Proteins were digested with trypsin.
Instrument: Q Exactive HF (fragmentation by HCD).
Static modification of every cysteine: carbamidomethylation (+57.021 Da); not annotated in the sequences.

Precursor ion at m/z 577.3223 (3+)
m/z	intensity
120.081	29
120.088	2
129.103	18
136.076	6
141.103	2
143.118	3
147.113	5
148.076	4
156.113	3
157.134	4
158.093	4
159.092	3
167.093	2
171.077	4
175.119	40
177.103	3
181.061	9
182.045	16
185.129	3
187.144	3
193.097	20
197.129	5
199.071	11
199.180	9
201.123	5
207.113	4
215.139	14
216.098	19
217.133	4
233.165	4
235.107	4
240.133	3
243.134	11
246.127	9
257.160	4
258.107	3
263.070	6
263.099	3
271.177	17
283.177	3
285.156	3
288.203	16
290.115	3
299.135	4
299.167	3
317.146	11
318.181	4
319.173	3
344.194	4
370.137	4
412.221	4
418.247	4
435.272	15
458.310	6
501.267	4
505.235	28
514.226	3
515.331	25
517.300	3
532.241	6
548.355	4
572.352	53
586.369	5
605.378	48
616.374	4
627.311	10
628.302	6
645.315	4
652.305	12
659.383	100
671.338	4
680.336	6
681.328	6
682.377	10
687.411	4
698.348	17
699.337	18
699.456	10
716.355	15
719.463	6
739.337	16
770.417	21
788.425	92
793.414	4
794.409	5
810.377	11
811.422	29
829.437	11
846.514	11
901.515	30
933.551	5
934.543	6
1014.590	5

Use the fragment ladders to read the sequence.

The precursor, m/z 577.3223 with charge state 3+, has neutral mass 1728.945 Da.

y series read C-terminus first; origin at water plus a proton (19.018):
y1 175.119: +156.101 = R
y2 288.203: +113.084 = L/I
y4 458.310: +170.107 = a gap that could be A + V, or G + L/I
y5 515.331: +57.021 = G
y6 572.352: +57.021 = G
y7 659.383: +87.031 = S
y8 788.425: +129.042 = E
y9 901.515: +113.090 = L/I
y10 1014.590: +113.075 = L/I
Spacing between the final y ion and MH+: 715.36 = a gap that this step does not resolve

b ladder from the N-terminus, baseline proton = 1.007:
b2 216.098: +215.091 = a gap that could be N + T, or Q + S
b3 317.146: +101.048 = T
b5 532.241: +215.095 = a gap that could be N + T, or Q + S
b6 645.315: +113.074 = L/I
b7 716.355: +71.040 = A
b8 829.437: +113.082 = L/I

From these steps alone: [215.091 Da]T[215.095 Da]LALLESGG[170.107 Da]LR. L = Leu or Ile.

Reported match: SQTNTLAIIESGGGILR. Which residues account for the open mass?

215.091 = SQ (calculated 215.091)
215.095 = NT (calculated 215.091)
170.107 = GI (calculated 170.106)
The whole peptide comes to 1728.937 Da, against 1728.945 measured.

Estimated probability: 99%
Peak annotations: 659.383 -> y7, 788.425 -> y8, 572.352 -> y6, 175.119 -> y1, 901.515 -> y9, 811.422 -> b8-H2O, 515.331 -> y5, 770.417 -> y8-H2O, 216.098 -> b2, 699.337 -> b7-NH3, 271.177 -> y2-NH3, 698.348 -> b7-H2O, 288.203 -> y2, 716.355 -> b7, 215.139 -> int TL, 199.071 -> b2-NH3, 829.437 -> b8, 243.134 -> int IE, 317.146 -> b3, 627.311 -> b6-H2O, 628.302 -> b6-NH3, 532.241 -> b5, 458.310 -> y4, 1014.590 -> y10, 197.129 -> int TL-H2O, 299.135 -> b3-H2O, 158.093 -> y1-NH3, 157.134 -> int LA-CO, 645.315 -> b6, 514.226 -> b5-H2O, 185.129 -> int LA, 187.144 -> int TL-CO, 285.156 -> int GGGI